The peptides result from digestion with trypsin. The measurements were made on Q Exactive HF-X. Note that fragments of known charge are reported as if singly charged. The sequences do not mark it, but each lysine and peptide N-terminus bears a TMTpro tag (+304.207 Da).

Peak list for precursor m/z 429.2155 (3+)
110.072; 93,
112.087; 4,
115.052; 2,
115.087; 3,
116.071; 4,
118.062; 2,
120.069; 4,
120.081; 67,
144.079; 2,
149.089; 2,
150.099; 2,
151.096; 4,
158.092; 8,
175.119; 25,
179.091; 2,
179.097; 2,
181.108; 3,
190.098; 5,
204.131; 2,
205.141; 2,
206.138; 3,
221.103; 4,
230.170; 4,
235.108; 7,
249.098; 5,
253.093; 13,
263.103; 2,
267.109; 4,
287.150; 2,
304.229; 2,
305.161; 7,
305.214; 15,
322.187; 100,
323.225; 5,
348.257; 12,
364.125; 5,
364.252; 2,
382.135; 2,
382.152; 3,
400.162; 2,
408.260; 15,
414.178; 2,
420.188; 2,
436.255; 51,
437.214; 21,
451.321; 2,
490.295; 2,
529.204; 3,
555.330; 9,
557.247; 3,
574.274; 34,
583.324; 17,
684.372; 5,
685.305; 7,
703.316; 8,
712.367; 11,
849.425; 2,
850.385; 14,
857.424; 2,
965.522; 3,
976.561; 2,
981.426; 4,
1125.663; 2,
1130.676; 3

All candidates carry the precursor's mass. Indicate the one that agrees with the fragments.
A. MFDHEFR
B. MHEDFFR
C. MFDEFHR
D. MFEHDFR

MFEHDFR, choice D.

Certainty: very high, 99%
Peak annotations: 110.072 -> immonium H; 112.087 -> immonium R-NH3; 120.081 -> immonium F; 158.092 -> y1-NH3+; 175.119 -> y1+; 235.108 -> DF-CO internal; 249.098 -> EH-H2O internal; 253.093 -> HD internal; 263.103 -> DF internal; 267.109 -> EH internal; 305.161 -> y2-NH3+; 305.214 -> tag ion; 322.187 -> y2+; 364.125 -> EHD-H2O internal; 382.135 -> EHD internal; 400.162 -> HDF internal; 408.260 -> a1+; 414.178 -> FEH internal; 420.188 -> y3-NH3+; 436.255 -> b1+; 437.214 -> y3+; 529.204 -> FEHD internal; 555.330 -> a2+; 557.247 -> y4-NH3+; 574.274 -> y4+; 583.324 -> b2+; 684.372 -> a3+; 685.305 -> y5-H2O+; 703.316 -> y5+; 712.367 -> b3+; 849.425 -> b4+; 850.385 -> y6+